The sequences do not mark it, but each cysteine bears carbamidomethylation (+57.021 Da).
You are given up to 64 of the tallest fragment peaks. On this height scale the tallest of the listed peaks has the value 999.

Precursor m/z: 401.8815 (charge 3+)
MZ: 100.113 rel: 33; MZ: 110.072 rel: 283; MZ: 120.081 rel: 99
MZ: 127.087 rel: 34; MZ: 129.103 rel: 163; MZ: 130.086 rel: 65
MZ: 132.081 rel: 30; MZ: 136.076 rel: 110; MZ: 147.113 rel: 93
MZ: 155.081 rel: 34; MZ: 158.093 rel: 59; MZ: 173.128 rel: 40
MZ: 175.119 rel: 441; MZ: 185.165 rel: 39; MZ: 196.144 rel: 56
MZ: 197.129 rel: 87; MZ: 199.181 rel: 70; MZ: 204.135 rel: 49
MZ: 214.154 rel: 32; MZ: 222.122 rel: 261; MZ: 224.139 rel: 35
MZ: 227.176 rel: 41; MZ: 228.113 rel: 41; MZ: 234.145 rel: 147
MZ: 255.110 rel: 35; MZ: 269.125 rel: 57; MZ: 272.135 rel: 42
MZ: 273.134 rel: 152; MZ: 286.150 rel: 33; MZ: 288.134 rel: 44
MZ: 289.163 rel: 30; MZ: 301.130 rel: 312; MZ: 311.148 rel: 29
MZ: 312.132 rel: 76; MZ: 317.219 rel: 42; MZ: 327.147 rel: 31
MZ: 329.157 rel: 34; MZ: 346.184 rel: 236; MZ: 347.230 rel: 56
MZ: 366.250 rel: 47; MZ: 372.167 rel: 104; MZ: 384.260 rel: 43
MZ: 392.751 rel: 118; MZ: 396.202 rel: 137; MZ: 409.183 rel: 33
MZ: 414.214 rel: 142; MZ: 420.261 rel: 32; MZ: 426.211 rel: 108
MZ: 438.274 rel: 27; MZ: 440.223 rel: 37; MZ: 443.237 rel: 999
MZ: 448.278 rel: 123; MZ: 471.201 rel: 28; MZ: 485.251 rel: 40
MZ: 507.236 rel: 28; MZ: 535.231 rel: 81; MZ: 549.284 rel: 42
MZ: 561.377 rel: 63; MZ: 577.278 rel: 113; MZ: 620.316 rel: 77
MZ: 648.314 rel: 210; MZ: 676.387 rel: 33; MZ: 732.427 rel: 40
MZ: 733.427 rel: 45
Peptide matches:
- HYIYAIPGNR, probability 99%
Mods: none; Elemental formula: C56H82N16O14; Calculated monoisotopic mass: 1202.6196 Da; Precursor error: +2.5 ppm; Organism: Clostridioides difficile; Neutral mass: 1202.623 Da
Peak labels: 110.072: immonium H, 127.087: internal PG-28, 136.076: immonium Y, 155.081: internal PG, 158.093: y1-17, 175.119: y1, 222.122: y4^2, 269.125: internal PGN, 272.135: y2-17, 273.134: a2, 289.163: y2, 301.130: b2, 329.157: y3-17, 346.184: y3, 396.202: prec-17^3, 414.214: b3, 426.211: y4-17, 443.237: y4, 549.284: a4, 577.278: b4, 620.316: a5, 648.314: b5

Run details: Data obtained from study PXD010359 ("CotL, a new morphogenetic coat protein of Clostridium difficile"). The biological material was derived from Clostridioides difficile 630. Conditions of this sample: strain: 630; material: spores; extract: total spore proteins, urea 8 M. Cleaved with trypsin. Data were collected with HCD fragmentation on Q Exactive HF.